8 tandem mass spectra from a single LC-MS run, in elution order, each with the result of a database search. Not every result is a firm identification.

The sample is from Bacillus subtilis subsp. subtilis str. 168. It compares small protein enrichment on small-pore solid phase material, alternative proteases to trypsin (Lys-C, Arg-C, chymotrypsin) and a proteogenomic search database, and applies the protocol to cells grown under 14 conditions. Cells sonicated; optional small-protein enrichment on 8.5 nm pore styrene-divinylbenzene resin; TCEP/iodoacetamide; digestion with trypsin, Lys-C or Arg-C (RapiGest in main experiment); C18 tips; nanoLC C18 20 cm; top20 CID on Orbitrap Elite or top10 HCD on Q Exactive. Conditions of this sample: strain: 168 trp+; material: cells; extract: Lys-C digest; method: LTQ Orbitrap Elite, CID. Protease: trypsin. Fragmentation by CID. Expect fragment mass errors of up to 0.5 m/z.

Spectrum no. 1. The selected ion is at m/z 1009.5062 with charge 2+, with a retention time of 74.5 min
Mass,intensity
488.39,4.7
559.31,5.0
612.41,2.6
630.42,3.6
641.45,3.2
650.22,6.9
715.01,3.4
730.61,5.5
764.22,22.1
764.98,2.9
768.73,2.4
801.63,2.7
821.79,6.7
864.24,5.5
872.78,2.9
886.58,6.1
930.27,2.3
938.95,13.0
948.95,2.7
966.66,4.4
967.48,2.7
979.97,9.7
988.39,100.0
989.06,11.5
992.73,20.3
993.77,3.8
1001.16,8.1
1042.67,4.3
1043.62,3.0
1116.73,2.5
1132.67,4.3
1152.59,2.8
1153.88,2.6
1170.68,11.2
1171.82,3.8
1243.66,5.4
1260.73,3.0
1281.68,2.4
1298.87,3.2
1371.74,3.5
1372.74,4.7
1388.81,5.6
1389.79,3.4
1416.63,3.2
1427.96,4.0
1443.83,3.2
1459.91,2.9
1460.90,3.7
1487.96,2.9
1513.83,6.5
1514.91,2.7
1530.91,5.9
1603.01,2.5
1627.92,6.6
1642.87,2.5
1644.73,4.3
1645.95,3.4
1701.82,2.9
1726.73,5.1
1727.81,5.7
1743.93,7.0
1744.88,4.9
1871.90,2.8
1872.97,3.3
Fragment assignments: 488.39 -> y4, 559.31 -> y5, 630.42 -> y6, 886.58 -> y9, 1042.67 -> y10, 1170.68 -> y12, 1298.87 -> y13, 1427.96 -> y14, 764.22 -> y15^2, 938.95 -> y18^2, 1132.67 -> b10, 1260.73 -> b12, 1388.81 -> b13, 1459.91 -> b14, 1530.91 -> b15, 1644.73 -> b16, 1743.93 -> b17, 1871.90 -> b18, 612.41 -> y6-18, 1281.68 -> y13-17, 1243.66 -> b12-17, 1371.74 -> b13-17, 1513.83 -> b15-17, 1627.92 -> b16-17, 1043.62 -> y10+i, 1171.82 -> y12+i, 1389.79 -> b13+i, 1514.91 -> b15-17+i, 1744.88 -> b17+i, 1872.97 -> b18+i
Best hit: (carb)-VSFDVEQGARGAQAANVQK
P(correct): 85%
Calculated monoisotopic mass: 2016.9977 Da; Source protein: Cold shock protein CspC (cspC, P39158); Taxon: Bacillus subtilis

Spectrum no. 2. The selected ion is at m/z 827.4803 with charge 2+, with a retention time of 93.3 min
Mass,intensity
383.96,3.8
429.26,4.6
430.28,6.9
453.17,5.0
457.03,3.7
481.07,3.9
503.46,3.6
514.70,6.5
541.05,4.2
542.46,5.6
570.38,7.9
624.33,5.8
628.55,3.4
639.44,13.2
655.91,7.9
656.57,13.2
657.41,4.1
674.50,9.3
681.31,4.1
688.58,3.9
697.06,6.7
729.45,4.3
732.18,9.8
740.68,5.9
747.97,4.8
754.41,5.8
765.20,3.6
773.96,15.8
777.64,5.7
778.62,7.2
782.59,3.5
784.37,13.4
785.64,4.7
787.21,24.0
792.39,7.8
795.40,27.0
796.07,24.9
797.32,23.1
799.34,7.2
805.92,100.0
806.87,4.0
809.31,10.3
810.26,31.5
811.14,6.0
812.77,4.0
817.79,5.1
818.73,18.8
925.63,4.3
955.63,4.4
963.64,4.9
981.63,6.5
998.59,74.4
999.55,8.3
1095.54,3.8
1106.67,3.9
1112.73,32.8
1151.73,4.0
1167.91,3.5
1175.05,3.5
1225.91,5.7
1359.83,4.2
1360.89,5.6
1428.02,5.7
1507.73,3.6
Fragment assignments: 503.46 -> y5, 674.50 -> y6, 998.59 -> y9, 1112.73 -> y10, 1225.91 -> y11, 429.26 -> b4, 542.46 -> b5, 1151.73 -> b10, 1507.73 -> b14, 981.63 -> y9-17, 639.44 -> b6-17, 963.64 -> b9-17, 628.55 -> a6, 656.57 -> b6 or y6-18, 818.73 -> p-18^2, 999.55 -> y9+i
Best hit: ILSDLNPNIK(carb)VTGVK
P(correct): 90%
Calculated monoisotopic mass: 1652.9461 Da; Source protein: Uncharacterized protein YxkC (yxkC, P94356); Taxon: Bacillus subtilis

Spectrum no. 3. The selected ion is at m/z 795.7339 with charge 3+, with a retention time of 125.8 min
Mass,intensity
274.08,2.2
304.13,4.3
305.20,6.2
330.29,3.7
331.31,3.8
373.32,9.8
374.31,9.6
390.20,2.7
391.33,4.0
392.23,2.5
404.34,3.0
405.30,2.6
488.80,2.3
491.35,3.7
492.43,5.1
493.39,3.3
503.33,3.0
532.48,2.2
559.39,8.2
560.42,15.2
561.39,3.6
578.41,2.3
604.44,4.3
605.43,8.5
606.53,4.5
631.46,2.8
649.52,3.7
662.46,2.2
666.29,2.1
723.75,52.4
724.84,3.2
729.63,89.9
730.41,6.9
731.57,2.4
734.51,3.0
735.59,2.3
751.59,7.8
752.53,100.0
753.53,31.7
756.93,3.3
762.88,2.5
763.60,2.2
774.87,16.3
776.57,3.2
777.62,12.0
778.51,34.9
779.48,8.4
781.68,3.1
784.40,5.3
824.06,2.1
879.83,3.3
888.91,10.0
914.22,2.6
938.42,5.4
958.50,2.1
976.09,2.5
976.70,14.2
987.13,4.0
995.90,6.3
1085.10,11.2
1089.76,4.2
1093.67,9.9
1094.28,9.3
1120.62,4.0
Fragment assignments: 559.39 -> y5, 774.87 -> y14^2, 888.91 -> y16^2, 1093.67 -> y20^2, 729.63 -> y20^3, 938.42 -> b9
Best hit: (carb)-GVPVDVINTVHYGTC(cam)NGAEVLK
P(correct): 40%

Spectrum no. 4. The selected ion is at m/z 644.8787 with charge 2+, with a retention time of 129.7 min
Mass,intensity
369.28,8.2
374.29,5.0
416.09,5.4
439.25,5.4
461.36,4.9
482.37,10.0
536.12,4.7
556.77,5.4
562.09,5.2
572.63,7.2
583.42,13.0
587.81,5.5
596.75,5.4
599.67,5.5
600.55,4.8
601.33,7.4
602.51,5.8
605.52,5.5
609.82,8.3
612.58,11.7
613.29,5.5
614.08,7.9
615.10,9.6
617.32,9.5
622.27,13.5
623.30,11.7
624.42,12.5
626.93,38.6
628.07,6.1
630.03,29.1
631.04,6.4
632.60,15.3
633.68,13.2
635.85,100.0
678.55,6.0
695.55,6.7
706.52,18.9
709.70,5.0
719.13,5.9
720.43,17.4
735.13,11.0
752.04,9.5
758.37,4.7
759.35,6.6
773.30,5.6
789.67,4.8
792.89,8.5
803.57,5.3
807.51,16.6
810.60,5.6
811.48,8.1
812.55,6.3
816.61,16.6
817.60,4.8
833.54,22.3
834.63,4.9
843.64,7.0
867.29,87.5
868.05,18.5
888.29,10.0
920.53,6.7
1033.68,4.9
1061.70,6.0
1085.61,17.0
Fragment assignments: 374.29 -> y4, 461.36 -> y5, 706.52 -> y8, 807.51 -> y9, 920.53 -> y10, 1033.68 -> y11, 369.28 -> b3, 482.37 -> b4, 583.42 -> b5, 1085.61 -> b11, 810.60 -> b8-18, 635.85 -> p-18^2
Best hit: (carb)-LVLITGSTSGIGK
P(correct): 85%
Calculated monoisotopic mass: 1287.7398 Da; Source protein: Uncharacterized oxidoreductase YvrD (yvrD, O34782); Taxon: Bacillus subtilis

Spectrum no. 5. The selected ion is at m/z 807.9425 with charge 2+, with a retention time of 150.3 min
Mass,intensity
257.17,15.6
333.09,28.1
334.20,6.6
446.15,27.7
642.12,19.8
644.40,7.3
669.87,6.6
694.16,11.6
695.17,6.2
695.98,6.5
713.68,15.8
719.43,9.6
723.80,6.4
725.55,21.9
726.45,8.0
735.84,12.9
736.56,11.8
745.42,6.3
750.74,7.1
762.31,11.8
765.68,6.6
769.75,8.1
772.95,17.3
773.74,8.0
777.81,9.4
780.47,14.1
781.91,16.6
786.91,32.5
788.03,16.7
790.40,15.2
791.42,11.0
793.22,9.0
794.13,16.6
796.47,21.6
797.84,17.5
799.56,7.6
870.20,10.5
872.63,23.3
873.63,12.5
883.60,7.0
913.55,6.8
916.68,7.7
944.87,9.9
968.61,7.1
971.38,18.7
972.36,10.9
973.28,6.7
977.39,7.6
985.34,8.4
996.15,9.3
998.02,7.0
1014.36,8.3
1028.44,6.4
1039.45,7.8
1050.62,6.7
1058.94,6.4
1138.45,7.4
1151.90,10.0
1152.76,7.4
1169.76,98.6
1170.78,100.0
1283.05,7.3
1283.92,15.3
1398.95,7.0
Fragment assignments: 872.63 -> y8, 1169.76 -> y11, 642.12 -> y12^2, 735.84 -> y14^2, 333.09 -> b3, 446.15 -> b4, 971.38 -> b9 or y9, 873.63 -> y8+i
Best hit: (carb)-TGMLPTVDIIELAAK
P(correct): 40%

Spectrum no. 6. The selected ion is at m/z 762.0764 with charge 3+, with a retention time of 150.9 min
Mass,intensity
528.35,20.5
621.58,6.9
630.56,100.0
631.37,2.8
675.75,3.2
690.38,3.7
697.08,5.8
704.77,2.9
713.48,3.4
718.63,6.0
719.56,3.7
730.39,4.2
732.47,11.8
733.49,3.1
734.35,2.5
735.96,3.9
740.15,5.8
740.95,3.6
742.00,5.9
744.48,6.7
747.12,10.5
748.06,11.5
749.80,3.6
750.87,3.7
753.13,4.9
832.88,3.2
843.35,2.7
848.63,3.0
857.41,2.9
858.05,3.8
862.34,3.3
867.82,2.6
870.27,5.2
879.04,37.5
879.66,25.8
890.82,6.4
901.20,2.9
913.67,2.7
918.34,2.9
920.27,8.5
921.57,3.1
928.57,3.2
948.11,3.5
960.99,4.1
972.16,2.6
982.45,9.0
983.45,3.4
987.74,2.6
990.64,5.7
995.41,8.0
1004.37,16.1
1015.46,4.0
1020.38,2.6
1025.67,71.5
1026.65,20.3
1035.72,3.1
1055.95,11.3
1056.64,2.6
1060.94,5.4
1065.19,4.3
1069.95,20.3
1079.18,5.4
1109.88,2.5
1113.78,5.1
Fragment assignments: 528.35 -> y4, 730.39 -> y6, 990.64 -> y8, 630.56 -> y10^2, 1025.67 -> b9, 879.04 -> b15^2, 1004.37 -> b17^2, 1069.95 -> b18^2, 1026.65 -> b9+i
Best hit: (carb)-LVGIITNRDLRFISDYSMK
P(correct): 85%
Calculated monoisotopic mass: 2283.2045 Da; Source protein: Inosine-5'-monophosphate dehydrogenase (guaB, P21879); Taxon: Bacillus subtilis

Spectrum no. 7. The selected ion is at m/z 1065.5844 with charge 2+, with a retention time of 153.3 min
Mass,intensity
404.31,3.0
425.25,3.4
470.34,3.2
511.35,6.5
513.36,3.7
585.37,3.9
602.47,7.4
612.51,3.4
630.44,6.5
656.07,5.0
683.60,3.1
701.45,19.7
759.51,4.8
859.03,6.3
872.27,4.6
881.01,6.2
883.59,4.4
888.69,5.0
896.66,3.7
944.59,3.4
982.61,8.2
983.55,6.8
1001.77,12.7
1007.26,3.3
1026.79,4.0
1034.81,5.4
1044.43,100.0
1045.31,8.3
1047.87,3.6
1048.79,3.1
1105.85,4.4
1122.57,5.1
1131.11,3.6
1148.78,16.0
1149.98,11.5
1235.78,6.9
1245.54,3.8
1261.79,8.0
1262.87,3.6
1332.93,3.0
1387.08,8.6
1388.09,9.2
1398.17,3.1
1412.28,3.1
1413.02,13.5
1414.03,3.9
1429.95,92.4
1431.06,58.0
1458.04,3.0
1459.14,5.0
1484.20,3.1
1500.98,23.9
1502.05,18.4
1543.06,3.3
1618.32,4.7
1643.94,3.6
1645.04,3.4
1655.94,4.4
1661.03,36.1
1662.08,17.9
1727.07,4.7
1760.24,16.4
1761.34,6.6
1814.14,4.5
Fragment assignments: 404.31 -> y4, 759.51 -> y7, 888.69 -> y8, 1001.77 -> y9, 1148.78 -> y10, 1261.79 -> y11, 1332.93 -> y12, 1429.95 -> y13, 1500.98 -> y14, 1661.03 -> y15, 1760.24 -> y16, 470.34 -> b5, 630.44 -> b6, 701.45 -> b7, 982.61 -> b10, 1655.94 -> b15, 1727.07 -> b16, 1814.14 -> b17, 1413.02 -> y13-17, 1643.94 -> y15-17, 612.51 -> b6-18, 602.47 -> a6, 1149.98 -> y10+i, 1262.87 -> y11+i, 1414.03 -> y13-17+i, 1431.06 -> y13+i, 1502.05 -> y14+i, 1645.04 -> y15-17+i, 1662.08 -> y15+i, 1761.34 -> y16+i
Best hit: AEAVVC(cam)APALFLEK(carb)LASAVK
P(correct): 90%
Calculated monoisotopic mass: 2129.1555 Da; Source protein: Triosephosphate isomerase (tpiA, P27876); Taxon: Bacillus subtilis

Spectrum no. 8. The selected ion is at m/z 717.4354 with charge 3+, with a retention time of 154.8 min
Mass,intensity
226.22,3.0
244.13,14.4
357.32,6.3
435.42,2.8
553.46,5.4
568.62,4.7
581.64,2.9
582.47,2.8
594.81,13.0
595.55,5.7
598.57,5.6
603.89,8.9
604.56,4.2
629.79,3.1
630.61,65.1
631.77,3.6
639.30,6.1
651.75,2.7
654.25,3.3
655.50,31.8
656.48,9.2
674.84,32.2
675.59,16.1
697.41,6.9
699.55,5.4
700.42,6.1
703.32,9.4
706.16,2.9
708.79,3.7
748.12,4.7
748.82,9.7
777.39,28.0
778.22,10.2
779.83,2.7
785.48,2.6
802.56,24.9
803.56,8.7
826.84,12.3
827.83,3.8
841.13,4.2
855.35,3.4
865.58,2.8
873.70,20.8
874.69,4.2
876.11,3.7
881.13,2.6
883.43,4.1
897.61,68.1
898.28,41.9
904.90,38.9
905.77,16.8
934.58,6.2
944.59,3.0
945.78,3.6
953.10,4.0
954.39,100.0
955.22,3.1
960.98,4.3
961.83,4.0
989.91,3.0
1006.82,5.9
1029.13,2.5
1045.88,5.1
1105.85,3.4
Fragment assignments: 244.13 -> y2, 357.32 -> y3, 598.57 -> y5, 655.50 -> y6, 802.56 -> y7, 873.70 -> y8, 944.59 -> y9, 1006.82 -> b9, 1105.85 -> b10, 553.46 -> b10^2, 603.89 -> b11^2, 674.84 -> b13^2, 748.82 -> b14^2, 777.39 -> b15^2, 841.13 -> b16^2, 897.61 -> b17^2, 954.39 -> b18^2, 226.22 -> y2-18, 785.48 -> y7-17, 594.81 -> b11-18^2, 630.61 -> b12-18^2, 865.58 -> a8, 656.48 -> y6+i, 803.56 -> y7+i, 874.69 -> y8+i
Best hit: (carb)-VLALKPDLIVTAAFGQILPK
P(correct): 85%
Calculated monoisotopic mass: 2149.2875 Da; Source protein: Methionyl-tRNA formyltransferase (fmt, P94463); Taxon: Bacillus subtilis